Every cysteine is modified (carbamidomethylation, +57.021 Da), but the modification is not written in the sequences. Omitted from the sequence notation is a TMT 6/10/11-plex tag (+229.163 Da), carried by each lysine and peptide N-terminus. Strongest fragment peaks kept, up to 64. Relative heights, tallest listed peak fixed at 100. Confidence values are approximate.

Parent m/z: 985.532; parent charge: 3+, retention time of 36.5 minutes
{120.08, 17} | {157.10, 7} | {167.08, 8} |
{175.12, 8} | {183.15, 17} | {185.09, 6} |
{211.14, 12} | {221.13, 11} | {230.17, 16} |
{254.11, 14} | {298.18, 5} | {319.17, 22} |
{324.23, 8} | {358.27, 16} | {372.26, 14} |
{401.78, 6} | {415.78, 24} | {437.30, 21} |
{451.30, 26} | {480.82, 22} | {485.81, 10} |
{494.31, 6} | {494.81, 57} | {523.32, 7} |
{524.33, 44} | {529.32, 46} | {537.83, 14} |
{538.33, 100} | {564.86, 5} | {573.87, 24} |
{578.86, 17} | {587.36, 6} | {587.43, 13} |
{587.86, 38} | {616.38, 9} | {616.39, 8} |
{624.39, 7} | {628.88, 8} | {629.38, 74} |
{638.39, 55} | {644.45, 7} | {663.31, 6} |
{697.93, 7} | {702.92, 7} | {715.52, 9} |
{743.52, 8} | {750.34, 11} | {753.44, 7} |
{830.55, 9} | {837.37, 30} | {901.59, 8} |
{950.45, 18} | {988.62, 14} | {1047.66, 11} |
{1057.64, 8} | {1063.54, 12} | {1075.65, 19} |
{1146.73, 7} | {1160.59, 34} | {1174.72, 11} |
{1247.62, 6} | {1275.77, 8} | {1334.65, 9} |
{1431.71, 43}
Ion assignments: y1 +R (175.12) | y3 +GS (319.17) | y6 +SQE (663.31) | y7 +S (750.34) | y8 +S (837.37) | y9 +L (950.45) | y10 +L (1063.54) | y11 +P (1160.59) | y12 +S (1247.62) | y13 +S (1334.65) | y14 +P (1431.71) | b1 +K (587.43) | b2 +G (644.45) | b3 +V (743.52) | b3 2+ (372.26) | b4 +S (830.55) | b4 2+ (415.78) | b5 +A (901.59) | b5 2+ (451.30) | b6 +S (988.62) | b6 2+ (494.81) | b7 +S (1075.65) | b7 2+ (538.33) | b8 +V (1174.72) | b8 2+ (587.86) | b9 +T (1275.77) | b9 2+ (638.39) | b6-H2O 2+ (485.81) | b7-H2O (1057.64) | b7-H2O 2+ (529.32) | b8-H2O 2+ (578.86) | b9-H2O 2+ (629.38) | b10-H2O 2+ (702.92) | b11-H2O 2+ (753.44) | a3 (715.52) | a7 (1047.66) | a8 (1146.73) | GV internal (157.10) | PS-H2O internal (167.08) | PL-CO internal (183.15) | PS internal (185.09) | PL internal (211.14) | SPL internal (298.18) | PLL internal (324.23) | imm(F) (120.08) | tag ion (230.17)
Interpretation: KGVSASSVTFTPSSPLLSSSQEGSR
Conf.: 99%
Molecular formula: C121[13C]8H214N32[15N]2O44
Calculated mass: 2953.5762 Da
Backbone bonds with an ion: 20 of 24
Measured neutral mass: 2953.574 Da
Order not shown by the fragments: F10-T11, S20-E22, G23-S24

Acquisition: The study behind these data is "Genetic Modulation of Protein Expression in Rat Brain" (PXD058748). The sample was sourced from Rattus norvegicus. Conditions of this sample: material: whole brain. The digesting enzyme was trypsin. Fragmentation by HCD; spectra measured on Orbitrap Fusion.